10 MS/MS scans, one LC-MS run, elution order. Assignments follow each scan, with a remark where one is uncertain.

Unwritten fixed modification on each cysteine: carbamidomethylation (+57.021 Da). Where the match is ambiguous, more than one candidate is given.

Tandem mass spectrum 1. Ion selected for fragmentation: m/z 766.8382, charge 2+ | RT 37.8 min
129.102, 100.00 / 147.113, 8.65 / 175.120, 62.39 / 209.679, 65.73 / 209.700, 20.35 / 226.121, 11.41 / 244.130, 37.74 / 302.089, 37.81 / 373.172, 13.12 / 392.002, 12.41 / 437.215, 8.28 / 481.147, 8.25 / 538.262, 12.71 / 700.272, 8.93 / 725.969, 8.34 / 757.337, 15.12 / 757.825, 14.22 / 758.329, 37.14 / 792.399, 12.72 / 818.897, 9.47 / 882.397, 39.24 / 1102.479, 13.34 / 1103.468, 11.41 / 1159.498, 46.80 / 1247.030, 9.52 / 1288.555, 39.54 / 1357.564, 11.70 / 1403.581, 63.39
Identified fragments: y1 = 175.120; b2-H2O = 226.121; b2 = 244.130; b3 = 373.172; y3 = 437.215; y4 = 538.262; parent-H2O(2+) = 757.337; parent-NH3(2+) = 757.825; parent-NH3(2+) M+1 = 758.329; y7 = 882.397; y9 = 1102.479; y10 = 1159.498; y11 = 1288.555; b12 = 1357.564; y12 = 1403.581
Interpretation: KDEGGYSEQTFDR with an M+1 precursor
Confidence: 99%
Runners-up: none in contention

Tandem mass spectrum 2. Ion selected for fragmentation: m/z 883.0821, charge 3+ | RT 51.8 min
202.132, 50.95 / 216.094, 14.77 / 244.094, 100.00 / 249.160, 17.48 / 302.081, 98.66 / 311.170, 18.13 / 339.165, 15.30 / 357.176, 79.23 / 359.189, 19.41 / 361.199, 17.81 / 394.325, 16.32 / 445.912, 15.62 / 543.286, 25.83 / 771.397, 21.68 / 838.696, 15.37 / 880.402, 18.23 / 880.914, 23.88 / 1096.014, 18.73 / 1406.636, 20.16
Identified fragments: b2 = 244.094; b3-H2O = 339.165; b3 = 357.176; y16(2+) = 880.402; y12 = 1406.636
Interpretation: ENIVAEETPNAAPVQEEGESM(+15.99)KEK with an M+2 precursor
Confidence: 60%
Runners-up: none in contention

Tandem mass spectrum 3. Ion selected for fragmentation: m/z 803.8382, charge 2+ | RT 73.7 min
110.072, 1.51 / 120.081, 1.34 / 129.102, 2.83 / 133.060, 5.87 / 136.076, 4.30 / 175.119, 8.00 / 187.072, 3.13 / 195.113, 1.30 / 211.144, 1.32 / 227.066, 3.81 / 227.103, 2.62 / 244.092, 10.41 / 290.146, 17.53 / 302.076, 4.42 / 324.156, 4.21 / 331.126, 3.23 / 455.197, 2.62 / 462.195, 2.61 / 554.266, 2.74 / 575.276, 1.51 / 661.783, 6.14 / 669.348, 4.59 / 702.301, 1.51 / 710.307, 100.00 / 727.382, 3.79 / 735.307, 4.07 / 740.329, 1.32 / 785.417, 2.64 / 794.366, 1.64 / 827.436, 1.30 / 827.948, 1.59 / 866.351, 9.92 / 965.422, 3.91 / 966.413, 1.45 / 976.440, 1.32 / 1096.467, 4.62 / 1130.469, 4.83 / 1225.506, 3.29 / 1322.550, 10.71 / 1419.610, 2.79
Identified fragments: y1 = 175.119; b2 = 187.072; int PP = 195.113; int EP = 227.103; y2 = 290.146; int EPP = 324.156; int PPEM = 455.197; y4 = 462.195; int PPEMV = 554.266; y5 = 575.276; y11(2+) = 661.783; y12(2+) = 710.307; y6 = 735.307; b7 = 740.329; y7 = 866.351; y8 = 965.422; y9 = 1096.467; y10 = 1225.506; y11 = 1322.550; y12 = 1419.610
Interpretation: GEPPEMVMCIGDDR with an M+1 precursor
Confidence: 99%
Runners-up: none in contention

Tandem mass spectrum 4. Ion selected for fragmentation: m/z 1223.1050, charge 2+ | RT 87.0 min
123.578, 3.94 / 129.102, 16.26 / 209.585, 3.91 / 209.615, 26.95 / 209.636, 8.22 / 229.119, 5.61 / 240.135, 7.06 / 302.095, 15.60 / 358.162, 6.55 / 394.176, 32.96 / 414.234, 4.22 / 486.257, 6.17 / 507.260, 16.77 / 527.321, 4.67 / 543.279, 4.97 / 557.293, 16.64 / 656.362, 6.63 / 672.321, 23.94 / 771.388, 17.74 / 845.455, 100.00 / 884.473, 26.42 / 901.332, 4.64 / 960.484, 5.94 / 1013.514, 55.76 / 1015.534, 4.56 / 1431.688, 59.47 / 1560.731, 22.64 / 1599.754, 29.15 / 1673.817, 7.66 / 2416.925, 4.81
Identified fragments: y1-H2O = 129.102; b2 = 229.119; b3 = 358.162; y3 = 394.176; int KADV = 414.234; b4 = 486.257; y4 = 507.260; b5 = 557.293; b6 = 672.321; b7 = 771.388; y7 = 845.455; b8 = 884.473; y8 = 960.484; b9 = 1013.514; y12 = 1431.688; y13 = 1560.731; b14 = 1599.754; y14 = 1673.817
Interpretation: DLEKADVIEPSWTDPQLICSK with an M+1 precursor
Confidence: 99%
Runners-up: none in contention

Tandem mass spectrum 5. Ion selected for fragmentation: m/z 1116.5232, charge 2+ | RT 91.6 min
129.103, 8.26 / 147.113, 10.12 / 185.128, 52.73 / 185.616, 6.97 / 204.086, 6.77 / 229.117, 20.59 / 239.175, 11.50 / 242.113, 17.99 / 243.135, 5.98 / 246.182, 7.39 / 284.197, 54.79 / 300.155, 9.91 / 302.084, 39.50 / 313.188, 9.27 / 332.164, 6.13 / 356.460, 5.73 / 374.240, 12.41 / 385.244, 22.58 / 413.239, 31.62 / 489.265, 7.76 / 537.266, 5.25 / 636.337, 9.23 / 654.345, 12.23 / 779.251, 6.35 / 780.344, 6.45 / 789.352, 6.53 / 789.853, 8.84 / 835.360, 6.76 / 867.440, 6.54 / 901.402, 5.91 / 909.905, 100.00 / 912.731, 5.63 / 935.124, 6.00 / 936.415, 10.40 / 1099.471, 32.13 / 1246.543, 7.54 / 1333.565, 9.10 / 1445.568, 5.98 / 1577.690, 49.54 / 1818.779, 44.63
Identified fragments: y1-H2O = 129.103; y1 = 147.113; b2 = 185.128; int VE = 229.117; int PGS = 242.113; y2 = 246.182; b3 = 284.197; int AVE = 300.155; y4 = 374.240; a4 = 385.244; b4 = 413.239; y5 = 489.265; b7-H2O = 636.337; b7 = 654.345; y14-H2O(2+) = 780.344; y14(2+) = 789.352; y14(2+) M+1 = 789.853; y8 = 835.360; y17(2+) = 909.905; y9 = 936.415; y10 = 1099.471; y11 = 1246.543; y12 = 1333.565; y14 = 1577.690
Interpretation: LAVEPGSPFSFYTCGEDGAVK with an M+1 precursor
Confidence: 99%
Runners-up: none in contention

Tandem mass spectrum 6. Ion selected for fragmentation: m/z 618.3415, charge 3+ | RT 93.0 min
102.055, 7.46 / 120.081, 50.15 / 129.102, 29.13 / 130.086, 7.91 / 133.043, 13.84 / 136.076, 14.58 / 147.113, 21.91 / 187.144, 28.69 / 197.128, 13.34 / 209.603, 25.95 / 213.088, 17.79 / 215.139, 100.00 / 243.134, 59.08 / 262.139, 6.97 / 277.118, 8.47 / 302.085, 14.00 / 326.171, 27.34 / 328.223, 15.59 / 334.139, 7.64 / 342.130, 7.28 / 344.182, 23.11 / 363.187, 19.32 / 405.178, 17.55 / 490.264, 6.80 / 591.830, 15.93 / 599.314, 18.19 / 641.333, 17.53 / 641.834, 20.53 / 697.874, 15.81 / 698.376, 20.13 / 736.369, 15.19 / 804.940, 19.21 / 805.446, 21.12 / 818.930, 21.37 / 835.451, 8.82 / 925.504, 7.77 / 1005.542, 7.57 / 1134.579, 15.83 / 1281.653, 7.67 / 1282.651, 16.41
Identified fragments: imm E = 102.055; imm F = 120.081; y1-H2O = 129.102; y1-NH3 = 130.086; y1 = 147.113; a2 = 215.139; b2 = 243.134; y2 = 262.139; int FE = 277.118; b3-H2O = 326.171; int TLI = 328.223; int FEG = 334.139; b3 = 344.182; y3 = 363.187; y5 = 599.314; y11(2+) = 641.333; y11(2+) M+1 = 641.834; y12(2+) = 697.874; y12(2+) M+1 = 698.376; y6 = 736.369; y14(2+) = 804.940; y14(2+) M+1 = 805.446; y7 = 835.451; y9 = 1005.542; y10 = 1134.579; y11 = 1281.653; y11 M+1 = 1282.651
Interpretation: LETLIFEGIVHHVTDK with an M+2 precursor
Confidence: 99%
Runners-up: none in contention

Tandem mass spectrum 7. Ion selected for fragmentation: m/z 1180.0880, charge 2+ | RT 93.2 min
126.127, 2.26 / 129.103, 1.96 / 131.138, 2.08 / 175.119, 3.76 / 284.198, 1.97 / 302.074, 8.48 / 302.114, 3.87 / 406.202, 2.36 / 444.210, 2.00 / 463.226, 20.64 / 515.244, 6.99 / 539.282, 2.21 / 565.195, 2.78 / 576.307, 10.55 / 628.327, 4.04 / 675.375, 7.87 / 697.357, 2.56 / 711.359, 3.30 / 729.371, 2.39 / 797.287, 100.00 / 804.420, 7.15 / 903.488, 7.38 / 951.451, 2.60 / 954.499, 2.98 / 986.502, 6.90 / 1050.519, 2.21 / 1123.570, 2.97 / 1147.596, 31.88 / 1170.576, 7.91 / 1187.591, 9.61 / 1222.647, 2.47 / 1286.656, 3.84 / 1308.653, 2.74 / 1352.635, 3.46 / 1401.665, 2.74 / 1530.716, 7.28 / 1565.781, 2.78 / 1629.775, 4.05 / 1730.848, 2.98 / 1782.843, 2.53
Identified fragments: y1 = 175.119; y4 = 406.202; y5 = 463.226; b6 = 515.244; y6 = 576.307; b7 = 628.327; y7 = 675.375; b8-H2O = 711.359; b8 = 729.371; y8 = 804.420; y9 = 903.488; y19(2+) = 986.502; y10 = 1050.519; parent-H2O(2+) = 1170.576; y11 = 1187.591; y12-CH4SO = 1222.647; y12 = 1286.656; b13 = 1308.653; y13 = 1401.665; y14 = 1530.716; y15-CH4SO = 1565.781; y15 = 1629.775; y16 = 1730.848; b17 = 1782.843
Interpretation: ALSDAGLTVEDVHM(+15.99)VEVIGSGSR with an M+1 precursor
Confidence: 99%
Runners-up: none in contention

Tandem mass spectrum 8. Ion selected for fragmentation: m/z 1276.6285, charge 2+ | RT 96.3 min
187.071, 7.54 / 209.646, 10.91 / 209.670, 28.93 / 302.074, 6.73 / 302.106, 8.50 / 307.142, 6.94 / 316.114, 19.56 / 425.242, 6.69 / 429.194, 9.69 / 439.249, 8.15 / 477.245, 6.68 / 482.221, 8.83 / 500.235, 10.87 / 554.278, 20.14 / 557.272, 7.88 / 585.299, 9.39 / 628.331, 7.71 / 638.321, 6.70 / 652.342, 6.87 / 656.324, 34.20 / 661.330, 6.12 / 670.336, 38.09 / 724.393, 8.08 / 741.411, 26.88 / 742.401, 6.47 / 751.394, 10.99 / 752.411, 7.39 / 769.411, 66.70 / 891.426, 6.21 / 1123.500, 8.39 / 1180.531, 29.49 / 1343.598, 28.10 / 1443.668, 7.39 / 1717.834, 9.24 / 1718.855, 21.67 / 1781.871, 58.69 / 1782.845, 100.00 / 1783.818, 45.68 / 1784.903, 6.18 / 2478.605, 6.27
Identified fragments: y2 = 307.142; int GEE = 316.114; int LGEE = 429.194; y4 = 477.245; b5-H2O = 482.221; b5 = 500.235; b7-H2O = 652.342; y6-CH4SO = 661.330; b7 = 670.336; a8 = 741.411; b8-H2O = 751.394; b8 = 769.411; y16(2+) = 891.426; y10 = 1123.500; y11 = 1180.531; y12 = 1343.598; y16 = 1781.871
Interpretation: ALGEELGVPLEVYGPEATM(+15.99)TGICK with an M+2 precursor
Confidence: 90%
Runners-up: none in contention

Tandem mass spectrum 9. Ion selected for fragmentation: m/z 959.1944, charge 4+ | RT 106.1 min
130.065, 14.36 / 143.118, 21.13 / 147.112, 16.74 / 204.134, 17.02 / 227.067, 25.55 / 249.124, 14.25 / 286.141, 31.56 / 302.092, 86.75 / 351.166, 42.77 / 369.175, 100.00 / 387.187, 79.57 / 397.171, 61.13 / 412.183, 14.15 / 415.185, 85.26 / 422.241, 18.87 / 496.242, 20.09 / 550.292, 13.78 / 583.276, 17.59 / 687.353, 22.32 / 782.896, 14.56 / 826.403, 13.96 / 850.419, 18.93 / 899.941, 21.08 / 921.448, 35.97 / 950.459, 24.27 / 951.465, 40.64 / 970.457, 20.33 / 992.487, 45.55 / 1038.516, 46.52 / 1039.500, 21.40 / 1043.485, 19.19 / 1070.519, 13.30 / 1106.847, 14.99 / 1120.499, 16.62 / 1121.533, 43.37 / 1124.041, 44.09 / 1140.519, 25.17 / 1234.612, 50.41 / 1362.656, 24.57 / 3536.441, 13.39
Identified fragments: y1 = 147.112; y2 = 204.134; b2-H2O = 227.067; int TF = 249.124; b3 = 302.092; a4 = 387.187; b4-H2O = 397.171; b4 = 415.185; y4 = 422.241; b5-H2O = 496.242; y5 = 550.292; b6-H2O = 583.276; y6 = 687.353; y15(2+) = 782.896; y16(2+) = 826.403; y7 = 850.419; y17(2+) = 899.941; y8 = 921.448; y18(2+) = 950.459; y9 = 992.487; y19(2+) = 1043.485; y31(3+) = 1106.847; y10 = 1121.533; y11 = 1234.612; y13 = 1362.656
Interpretation: EDGIVSPVKDQGGCGSCWTFSTTGALEAAYHQAFGK with an M+2 precursor
Confidence: 98%
Runners-up: none in contention

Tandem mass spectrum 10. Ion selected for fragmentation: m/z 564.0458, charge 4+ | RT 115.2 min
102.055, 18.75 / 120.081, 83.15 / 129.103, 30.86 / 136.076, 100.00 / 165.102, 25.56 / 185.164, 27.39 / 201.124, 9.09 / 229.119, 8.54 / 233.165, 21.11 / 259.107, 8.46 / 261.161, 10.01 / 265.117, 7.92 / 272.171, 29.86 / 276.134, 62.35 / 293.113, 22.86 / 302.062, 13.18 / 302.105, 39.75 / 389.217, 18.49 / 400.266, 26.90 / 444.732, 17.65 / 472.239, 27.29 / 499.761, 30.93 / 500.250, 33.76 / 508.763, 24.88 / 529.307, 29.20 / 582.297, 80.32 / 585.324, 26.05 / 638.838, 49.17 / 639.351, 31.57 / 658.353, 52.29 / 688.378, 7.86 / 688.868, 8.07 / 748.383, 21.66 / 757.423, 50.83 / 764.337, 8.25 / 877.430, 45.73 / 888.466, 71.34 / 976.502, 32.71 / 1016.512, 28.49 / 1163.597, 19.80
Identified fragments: imm E = 102.055; imm F = 120.081; imm Y = 136.076; int DI-CO = 201.124; int DI = 229.119; int IF-CO = 233.165; int IF = 261.161; int YE-CO = 265.117; y2 = 272.171; int FQ = 276.134; int YE = 293.113; int IFQ = 389.217; y3 = 400.266; y7(2+) = 444.732; b4 = 472.239; y8-H2O(2+) = 499.761; y8-NH3(2+) = 500.250; y8(2+) = 508.763; y4 = 529.307; y9(2+) = 582.297; b5 = 585.324; y10(2+) = 638.838; y5 = 658.353; y11(2+) = 688.378; b6 = 748.383; y6 = 757.423; b7 = 877.430; y7 = 888.466; b8 = 976.502; y8 = 1016.512; y9 = 1163.597
Interpretation: LKDDIYEVIFQMVEEKPR with an M+1 precursor
Confidence: 99%
Runners-up: none in contention

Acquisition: Source species: Arabidopsis thaliana. The sample: strain: Columbia-0; genotype: wild type. Enzymatic digestion was performed using trypsin. Tandem mass spectra were obtained on Q Exactive HF by means of HCD fragmentation.